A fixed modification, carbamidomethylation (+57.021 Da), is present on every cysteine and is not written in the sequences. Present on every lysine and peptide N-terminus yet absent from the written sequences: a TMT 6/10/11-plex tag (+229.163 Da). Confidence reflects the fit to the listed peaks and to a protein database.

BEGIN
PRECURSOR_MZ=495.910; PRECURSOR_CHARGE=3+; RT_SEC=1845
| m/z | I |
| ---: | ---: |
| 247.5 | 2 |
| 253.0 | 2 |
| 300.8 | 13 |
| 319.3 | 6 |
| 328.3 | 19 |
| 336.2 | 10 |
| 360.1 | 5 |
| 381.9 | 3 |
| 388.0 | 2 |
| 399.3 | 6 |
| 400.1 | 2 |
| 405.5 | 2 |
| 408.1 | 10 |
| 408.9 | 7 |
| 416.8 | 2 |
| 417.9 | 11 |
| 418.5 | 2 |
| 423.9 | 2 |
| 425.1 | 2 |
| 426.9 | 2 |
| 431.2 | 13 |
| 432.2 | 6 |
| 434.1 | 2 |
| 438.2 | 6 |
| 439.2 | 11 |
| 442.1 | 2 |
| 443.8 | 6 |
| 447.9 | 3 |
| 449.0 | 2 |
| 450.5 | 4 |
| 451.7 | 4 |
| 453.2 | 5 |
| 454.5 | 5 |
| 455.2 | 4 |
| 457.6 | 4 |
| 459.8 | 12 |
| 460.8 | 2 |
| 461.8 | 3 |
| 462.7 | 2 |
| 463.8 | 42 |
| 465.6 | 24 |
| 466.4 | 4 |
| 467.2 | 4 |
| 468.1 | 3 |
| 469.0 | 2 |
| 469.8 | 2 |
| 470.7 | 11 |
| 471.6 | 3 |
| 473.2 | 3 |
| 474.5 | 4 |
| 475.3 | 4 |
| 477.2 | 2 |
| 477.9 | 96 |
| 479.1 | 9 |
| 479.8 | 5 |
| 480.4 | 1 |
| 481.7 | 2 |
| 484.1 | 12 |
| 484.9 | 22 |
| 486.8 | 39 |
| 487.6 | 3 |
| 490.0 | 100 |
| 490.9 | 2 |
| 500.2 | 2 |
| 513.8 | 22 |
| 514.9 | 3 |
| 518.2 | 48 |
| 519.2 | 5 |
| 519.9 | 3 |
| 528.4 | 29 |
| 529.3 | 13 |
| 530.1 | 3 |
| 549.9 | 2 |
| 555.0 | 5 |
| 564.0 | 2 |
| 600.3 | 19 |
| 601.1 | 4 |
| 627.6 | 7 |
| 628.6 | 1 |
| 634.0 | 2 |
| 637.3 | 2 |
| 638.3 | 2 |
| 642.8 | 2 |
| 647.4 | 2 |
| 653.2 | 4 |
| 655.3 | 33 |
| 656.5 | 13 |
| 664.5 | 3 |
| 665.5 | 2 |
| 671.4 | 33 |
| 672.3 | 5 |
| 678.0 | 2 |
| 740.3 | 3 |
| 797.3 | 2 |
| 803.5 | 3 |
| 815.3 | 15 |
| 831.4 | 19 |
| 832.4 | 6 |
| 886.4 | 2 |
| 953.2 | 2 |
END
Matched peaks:
| m/z | ion |
|---|---|
| 360.1 | y3+ +QGR |
| 431.2 | y4+ +A |
| 518.2 | y5+ +S |
| 655.3 | y6+ +H |
| 328.3 | y6++ |
| 815.3 | y7+ +C |
| 408.1 | y7++ |
| 886.4 | y8+ +A |
| 443.8 | y8++ |
| 600.3 | b4+ |
| 300.8 | b4++ |
| 671.4 | b5+ +A |
| 336.2 | b5++ |
| 831.4 | b6+ +C |
| 484.9 | b7++ +H |
| 528.4 | b8++ +S |
| 490.0 | parent-H2O+++ |
| 601.1 | b4+ iso1 |
| 672.3 | b5+ iso1 |
| 832.4 | b6+ iso1 |
Match: NGQAACHSAQGR
How sure: 0.99
Not ruled out: nothing close
Elemental formula: C55[13C]4H97N22[15N]O20S
Calculated mass: 1484.7105 Da
Share of listed intensity explained: 44%
Bonds covered: 6 of 11

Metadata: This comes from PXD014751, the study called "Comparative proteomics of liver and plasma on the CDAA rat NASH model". Biological source: Rattus norvegicus. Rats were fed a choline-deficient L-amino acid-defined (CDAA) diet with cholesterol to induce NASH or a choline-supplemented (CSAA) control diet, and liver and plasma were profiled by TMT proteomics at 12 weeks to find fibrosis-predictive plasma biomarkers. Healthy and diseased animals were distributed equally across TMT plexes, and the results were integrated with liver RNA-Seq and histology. Sample details: strain: Han Wistar (RjHan:WI); time: 12 weeks on diet; diet: CDAA and CSAA animals mixed in one TMT plex. Proteins were digested with trypsin. Acquired on Orbitrap Fusion Lumos with CID. The fragment scans are low resolution (about ±0.5 m/z).